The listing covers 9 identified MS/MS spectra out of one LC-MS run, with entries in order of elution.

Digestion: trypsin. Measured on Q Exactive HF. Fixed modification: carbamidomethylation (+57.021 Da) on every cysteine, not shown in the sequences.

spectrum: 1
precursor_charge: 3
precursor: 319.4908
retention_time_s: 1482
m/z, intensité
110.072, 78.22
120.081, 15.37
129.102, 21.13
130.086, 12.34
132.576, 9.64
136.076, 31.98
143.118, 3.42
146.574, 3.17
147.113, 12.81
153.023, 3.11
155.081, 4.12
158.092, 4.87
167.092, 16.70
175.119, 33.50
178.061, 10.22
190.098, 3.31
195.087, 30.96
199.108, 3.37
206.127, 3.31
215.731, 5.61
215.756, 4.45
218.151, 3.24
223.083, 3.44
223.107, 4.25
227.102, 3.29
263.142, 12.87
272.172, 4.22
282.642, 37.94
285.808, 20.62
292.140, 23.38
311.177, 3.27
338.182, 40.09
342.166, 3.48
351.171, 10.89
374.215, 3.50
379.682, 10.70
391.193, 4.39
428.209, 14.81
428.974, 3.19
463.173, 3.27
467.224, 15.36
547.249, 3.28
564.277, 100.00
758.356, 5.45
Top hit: TPGHPEYR (99%)
Mods: none
Molecular formula: C42H61N13O13
Assignments: 175.119 [y1+], 338.182 [y2+], 467.224 [y3+], 564.277 [y4+], 282.642 [y4++], 351.171 [y5++], 758.356 [y6+], 379.682 [y6++], 428.209 [y7++], 285.808 [y7+++], 199.108 [b2+], 158.092 [y1-NH3+], 547.249 [y4-NH3+], 342.166 [y5-H2O++], 155.081 [int. PG], 167.092 [int. GH-CO], 195.087 [int. GH], 227.102 [int. PE], 292.140 [int. PGH], 110.072 [immonium H], 136.076 [immonium Y]

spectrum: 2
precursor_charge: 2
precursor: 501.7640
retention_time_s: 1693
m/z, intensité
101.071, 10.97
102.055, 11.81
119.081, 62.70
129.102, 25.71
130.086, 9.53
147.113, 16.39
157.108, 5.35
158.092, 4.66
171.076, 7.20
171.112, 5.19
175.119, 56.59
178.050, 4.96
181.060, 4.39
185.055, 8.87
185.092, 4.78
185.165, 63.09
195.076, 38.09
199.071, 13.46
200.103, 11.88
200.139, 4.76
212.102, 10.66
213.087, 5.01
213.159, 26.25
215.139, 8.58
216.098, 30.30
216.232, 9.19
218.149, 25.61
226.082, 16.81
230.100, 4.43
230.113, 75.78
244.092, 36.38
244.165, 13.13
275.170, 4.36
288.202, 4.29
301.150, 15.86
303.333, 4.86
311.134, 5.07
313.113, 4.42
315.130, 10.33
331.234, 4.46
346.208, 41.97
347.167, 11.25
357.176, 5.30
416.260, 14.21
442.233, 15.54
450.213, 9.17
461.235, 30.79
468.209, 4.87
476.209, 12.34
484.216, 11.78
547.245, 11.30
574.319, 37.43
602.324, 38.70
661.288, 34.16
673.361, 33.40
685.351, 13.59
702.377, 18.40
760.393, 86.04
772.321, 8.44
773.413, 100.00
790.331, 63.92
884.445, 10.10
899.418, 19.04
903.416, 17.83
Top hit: TQAQLDGAAK (99%)
Mods: none
Molecular formula: C41H71N13O16
Assignments: 147.113 [y1+], 218.149 [y2+], 346.208 [y4+], 461.235 [y5+], 574.319 [y6+], 702.377 [y7+], 773.413 [y8+], 230.113 [b2+], 301.150 [b3+], 129.102 [y1-H2O+], 130.086 [y1-NH3+], 200.139 [y2-H2O+], 685.351 [y7-NH3+], 884.445 [y9-NH3+], 442.233 [y9-H2O++], 212.102 [b2-H2O+], 213.087 [b2-NH3+], 200.103 [int. GAA], 244.092 [int. DGA], 315.130 [int. DGAA], 357.176 [int. QLD], 101.071 [immonium Q]
Apparently also in the isolation window: VLENAEGDR, 2+, precursor 501.75. Ions: 175.119 [y1+], 213.159 [b2+], 347.167 [y3+], 476.209 [y4+], 547.245 [y5+], 661.288 [y6+], 790.331 [y7+], 903.416 [y8+]

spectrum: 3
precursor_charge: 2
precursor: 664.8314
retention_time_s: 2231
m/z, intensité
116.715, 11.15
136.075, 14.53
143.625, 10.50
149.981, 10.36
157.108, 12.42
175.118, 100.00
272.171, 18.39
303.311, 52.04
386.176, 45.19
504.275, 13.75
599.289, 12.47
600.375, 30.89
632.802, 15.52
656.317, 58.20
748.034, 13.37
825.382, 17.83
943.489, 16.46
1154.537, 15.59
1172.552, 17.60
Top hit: RNDVNPEITDR (99%)
Mods: none
Molecular formula: C53H89N19O21
Assignments: 175.118 [y1+], 504.275 [y4+], 943.489 [y8+], 1172.552 [y10+], 386.176 [b3+], 599.289 [b5+], 825.382 [b7+], 1154.537 [b10+], 157.108 [y1-H2O+], 656.317 [precursor-NH3++]

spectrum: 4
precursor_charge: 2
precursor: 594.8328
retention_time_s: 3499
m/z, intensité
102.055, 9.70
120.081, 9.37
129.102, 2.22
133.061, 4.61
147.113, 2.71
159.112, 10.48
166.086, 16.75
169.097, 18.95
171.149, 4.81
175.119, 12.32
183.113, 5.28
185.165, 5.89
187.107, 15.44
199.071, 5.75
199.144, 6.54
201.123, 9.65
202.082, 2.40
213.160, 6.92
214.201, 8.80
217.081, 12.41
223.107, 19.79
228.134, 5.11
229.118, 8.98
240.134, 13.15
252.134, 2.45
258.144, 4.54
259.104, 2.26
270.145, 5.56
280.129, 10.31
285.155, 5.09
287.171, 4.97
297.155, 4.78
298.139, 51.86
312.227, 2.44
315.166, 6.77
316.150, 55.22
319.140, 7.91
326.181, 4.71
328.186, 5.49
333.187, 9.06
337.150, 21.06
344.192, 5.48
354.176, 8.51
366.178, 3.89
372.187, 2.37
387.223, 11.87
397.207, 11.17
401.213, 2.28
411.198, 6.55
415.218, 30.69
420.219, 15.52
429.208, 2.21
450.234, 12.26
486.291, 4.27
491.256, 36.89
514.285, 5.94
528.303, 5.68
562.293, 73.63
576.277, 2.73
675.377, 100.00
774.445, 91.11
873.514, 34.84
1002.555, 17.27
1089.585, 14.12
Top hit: VSEVVLAASGTR (99%)
Mods: none
Molecular formula: C50H89N15O18
Assignments: 175.119 [y1+], 333.187 [y3+], 420.219 [y4+], 491.256 [y5+], 562.293 [y6+], 675.377 [y7+], 774.445 [y8+], 873.514 [y9+], 1002.555 [y10+], 1089.585 [y11+], 187.107 [b2+], 316.150 [b3+], 415.218 [b4+], 514.285 [b5+], 169.097 [b2-H2O+], 298.139 [b3-H2O+], 397.207 [b4-H2O+], 159.112 [a2+], 387.223 [a4+], 486.291 [a5+], 171.149 [int. VV-CO], 185.165 [int. VL-CO], 199.071 [int. SE-H2O], 199.144 [int. VV], 201.123 [int. EV-CO], 213.160 [int. VL], 217.081 [int. SE], 229.118 [int. EV], 312.227 [int. VVL], 328.186 [int. EVV], 102.055 [immonium E]

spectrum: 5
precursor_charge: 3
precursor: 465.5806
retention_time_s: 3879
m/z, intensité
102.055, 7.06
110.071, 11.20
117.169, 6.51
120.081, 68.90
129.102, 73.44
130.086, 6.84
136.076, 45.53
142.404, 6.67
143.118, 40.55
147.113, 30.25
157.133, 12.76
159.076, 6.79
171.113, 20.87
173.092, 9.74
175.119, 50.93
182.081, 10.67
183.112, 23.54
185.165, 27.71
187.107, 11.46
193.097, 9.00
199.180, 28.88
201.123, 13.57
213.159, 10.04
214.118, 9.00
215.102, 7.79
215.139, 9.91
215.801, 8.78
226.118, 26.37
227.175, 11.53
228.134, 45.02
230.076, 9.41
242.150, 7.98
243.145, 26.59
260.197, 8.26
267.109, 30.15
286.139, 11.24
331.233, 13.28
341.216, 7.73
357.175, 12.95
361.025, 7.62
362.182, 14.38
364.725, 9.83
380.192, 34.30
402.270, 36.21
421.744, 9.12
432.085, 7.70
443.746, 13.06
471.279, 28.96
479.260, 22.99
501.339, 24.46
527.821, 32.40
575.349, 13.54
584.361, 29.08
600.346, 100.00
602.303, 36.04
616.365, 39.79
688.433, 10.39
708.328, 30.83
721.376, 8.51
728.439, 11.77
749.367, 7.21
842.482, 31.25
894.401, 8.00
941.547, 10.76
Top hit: HELVNDADVAALK (99%)
Mods: none
Molecular formula: C60H99N17O21
Assignments: 147.113 [y1+], 260.197 [y2+], 331.233 [y3+], 402.270 [y4+], 501.339 [y5+], 616.365 [y6+], 267.109 [b2+], 380.192 [b3+], 479.260 [b4+], 708.328 [b6+], 894.401 [b8+], 129.102 [y1-H2O+], 130.086 [y1-NH3+], 362.182 [b3-H2O+], 242.150 [int. VAA], 286.139 [int. ADV], 357.175 [int. ADVA], 102.055 [immonium E], 110.071 [immonium H]
Apparently also in the isolation window: AGVLIVNKPQSLR, 3+, precursor 465.62. Ions: 175.119 [y1+], 228.134 [b3+], 341.216 [b4+], 600.346 [y5+], 728.439 [y6+], 842.482 [y7+], 941.547 [y8+]

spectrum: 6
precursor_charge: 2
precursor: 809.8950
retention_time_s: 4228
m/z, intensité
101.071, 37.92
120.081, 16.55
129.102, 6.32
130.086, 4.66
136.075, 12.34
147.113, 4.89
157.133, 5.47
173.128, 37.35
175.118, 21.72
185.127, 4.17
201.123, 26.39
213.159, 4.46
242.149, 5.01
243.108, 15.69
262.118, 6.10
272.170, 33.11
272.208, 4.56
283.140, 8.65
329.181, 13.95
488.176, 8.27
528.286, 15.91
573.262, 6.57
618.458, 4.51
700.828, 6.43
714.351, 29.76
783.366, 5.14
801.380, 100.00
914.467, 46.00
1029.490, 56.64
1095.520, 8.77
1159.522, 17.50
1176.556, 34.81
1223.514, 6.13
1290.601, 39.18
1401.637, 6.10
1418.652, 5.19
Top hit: SLQNFDISGEQQPR (99%)
Mods: none
Molecular formula: C68H107N21O25
Assignments: 175.118 [y1+], 272.170 [y2+], 528.286 [y4+], 714.351 [y6+], 801.380 [y7+], 914.467 [y8+], 1029.490 [y9+], 1176.556 [y10+], 1290.601 [y11+], 1418.652 [y12+], 201.123 [b2+], 329.181 [b3+], 783.366 [y7-H2O+], 1159.522 [y10-NH3+], 1401.637 [y12-NH3+], 700.828 [y12-H2O++], 573.262 [b5-NH3+], 173.128 [a2+], 242.149 [int. LQ], 243.108 [int. QN], 262.118 [int. NF], 101.071 [immonium Q], 120.081 [immonium F]

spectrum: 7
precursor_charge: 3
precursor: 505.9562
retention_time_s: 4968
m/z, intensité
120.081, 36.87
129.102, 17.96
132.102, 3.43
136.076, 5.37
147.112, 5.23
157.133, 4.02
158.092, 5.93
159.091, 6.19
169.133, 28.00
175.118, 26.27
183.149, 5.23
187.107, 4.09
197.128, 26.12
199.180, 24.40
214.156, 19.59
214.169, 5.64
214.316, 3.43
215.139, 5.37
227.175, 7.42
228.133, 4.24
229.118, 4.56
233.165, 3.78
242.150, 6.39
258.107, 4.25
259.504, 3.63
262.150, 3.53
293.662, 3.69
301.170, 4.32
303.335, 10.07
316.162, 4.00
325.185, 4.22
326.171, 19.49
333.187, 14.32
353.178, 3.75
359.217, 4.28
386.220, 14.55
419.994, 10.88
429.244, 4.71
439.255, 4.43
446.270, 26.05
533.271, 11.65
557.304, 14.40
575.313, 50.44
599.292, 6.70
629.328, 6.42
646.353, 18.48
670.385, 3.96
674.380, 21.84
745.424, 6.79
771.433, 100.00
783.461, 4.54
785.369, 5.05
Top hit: FKEQIVPVEIASR (99%)
Mods: none
Molecular formula: C69H114N18O20
Assignments: 175.118 [y1+], 262.150 [y2+], 333.187 [y3+], 446.270 [y4+], 575.313 [y5+], 674.380 [y6+], 771.433 [y7+], 386.220 [y7++], 533.271 [b4+], 646.353 [b5+], 745.424 [b6+], 158.092 [y1-NH3+], 316.162 [y3-NH3+], 429.244 [y4-NH3+], 557.304 [y5-H2O+], 629.328 [b5-NH3+], 169.133 [int. VP-CO], 197.128 [int. VP], 214.156 [int. QI-CO], 229.118 [int. VE], 242.150 [int. QI], 258.107 [int. EQ], 326.171 [int. PVE], 439.255 [int. PVEI], 120.081 [immonium F]

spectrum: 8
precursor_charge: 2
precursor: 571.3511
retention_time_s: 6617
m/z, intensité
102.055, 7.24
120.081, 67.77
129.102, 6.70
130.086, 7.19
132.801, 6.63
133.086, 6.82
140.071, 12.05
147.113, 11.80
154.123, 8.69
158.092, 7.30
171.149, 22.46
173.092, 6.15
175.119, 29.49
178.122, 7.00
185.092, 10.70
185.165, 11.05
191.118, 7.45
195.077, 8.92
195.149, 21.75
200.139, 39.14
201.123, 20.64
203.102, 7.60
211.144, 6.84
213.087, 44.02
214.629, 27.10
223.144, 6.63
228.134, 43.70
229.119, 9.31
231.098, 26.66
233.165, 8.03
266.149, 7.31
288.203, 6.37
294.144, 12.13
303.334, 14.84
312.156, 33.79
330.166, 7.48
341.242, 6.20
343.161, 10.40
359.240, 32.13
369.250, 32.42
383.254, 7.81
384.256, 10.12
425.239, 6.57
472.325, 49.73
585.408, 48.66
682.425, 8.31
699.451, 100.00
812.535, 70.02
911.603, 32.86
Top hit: ETVLNLLALR (99%)
Mods: none
Molecular formula: C51H92N14O15
Assignments: 175.119 [y1+], 288.203 [y2+], 359.240 [y3+], 472.325 [y4+], 585.408 [y5+], 699.451 [y6+], 812.535 [y7+], 911.603 [y8+], 231.098 [b2+], 330.166 [b3+], 158.092 [y1-NH3+], 682.425 [y6-NH3+], 213.087 [b2-H2O+], 312.156 [b3-H2O+], 425.239 [b4-H2O+], 102.055 [a1+], 203.102 [a2+], 200.139 [int. LN-CO], 201.123 [int. TV], 228.134 [int. LN]

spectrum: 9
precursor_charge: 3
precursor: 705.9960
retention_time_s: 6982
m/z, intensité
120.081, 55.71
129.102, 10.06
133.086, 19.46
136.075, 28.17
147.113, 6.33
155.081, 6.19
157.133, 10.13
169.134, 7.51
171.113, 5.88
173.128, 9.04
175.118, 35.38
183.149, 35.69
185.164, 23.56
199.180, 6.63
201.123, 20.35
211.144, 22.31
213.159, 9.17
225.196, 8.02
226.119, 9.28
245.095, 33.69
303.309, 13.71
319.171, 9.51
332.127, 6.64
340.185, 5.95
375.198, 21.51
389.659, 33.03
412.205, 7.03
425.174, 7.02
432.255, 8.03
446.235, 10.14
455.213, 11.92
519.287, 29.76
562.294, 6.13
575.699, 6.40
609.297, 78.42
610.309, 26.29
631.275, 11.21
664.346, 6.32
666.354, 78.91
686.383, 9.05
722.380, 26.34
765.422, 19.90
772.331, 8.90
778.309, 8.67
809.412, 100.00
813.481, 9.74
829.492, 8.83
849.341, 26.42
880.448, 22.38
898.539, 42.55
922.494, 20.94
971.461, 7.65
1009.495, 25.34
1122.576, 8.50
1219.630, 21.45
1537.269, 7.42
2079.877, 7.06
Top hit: [Gln->pyro-Glu]-QYAPM[Oxidation]SIADM[Oxidation]ALSLYAAER (90%)
Mods: cyclisation to pyroglutamate on the N-terminus, oxidation on M5 and oxidation on M10
Molecular formula: C92H142N22O31S2
Assignments: 175.118 [y1+], 375.198 [y3+], 446.235 [y4+], 609.297 [y5+], 722.380 [y6+], 809.412 [y7+], 922.494 [y8+], 772.331 [b7-H2O+], 332.127 [int. PM[Oxidation]S], 631.275 [int. PM[Oxidation]SIAD], 136.075 [immonium Y]